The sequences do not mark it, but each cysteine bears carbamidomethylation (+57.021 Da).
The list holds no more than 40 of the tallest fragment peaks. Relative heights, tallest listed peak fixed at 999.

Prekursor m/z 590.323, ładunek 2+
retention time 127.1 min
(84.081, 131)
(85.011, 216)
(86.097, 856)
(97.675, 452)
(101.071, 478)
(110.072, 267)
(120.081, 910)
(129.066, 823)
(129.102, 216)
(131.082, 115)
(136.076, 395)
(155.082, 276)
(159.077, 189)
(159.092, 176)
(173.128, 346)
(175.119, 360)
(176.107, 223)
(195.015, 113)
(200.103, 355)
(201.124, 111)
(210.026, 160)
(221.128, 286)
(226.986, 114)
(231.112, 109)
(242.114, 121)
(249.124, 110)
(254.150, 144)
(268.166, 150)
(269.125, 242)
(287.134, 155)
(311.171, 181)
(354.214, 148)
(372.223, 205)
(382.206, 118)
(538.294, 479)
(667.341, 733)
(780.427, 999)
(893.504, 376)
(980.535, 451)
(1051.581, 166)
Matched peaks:
* 175.119 = y1 +R
* 538.294 = y4 +SLY
* 667.341 = y5 +E
* 780.427 = y6 +L
* 893.504 = y7 +L
* 980.535 = y8 +S
* 1051.581 = y9 +A
* 129.066 = b2 +GA
* 200.103 = b3 +A
* 287.134 = b4 +S
* 269.125 = b4-H2O
* 382.206 = b5-H2O
* 101.071 = a2
* 131.082 = internal-AS-CO
* 159.077 = internal-AS
* 173.128 = internal-SL-CO
* 201.124 = internal-SL
* 86.097 = Imm-L/I
* 136.076 = Imm-Y
Ranked matches:
- GAASLLESLYR - very high
Modified residues: none; Matched intensity: 62%

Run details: Species in the dataset: Leishmania tarentolae and Trypanosoma cruzi cruzi. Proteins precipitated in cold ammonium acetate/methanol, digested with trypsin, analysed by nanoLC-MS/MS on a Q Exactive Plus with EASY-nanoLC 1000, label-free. The proteins underwent trypsin digestion. Fragmentation method: HCD.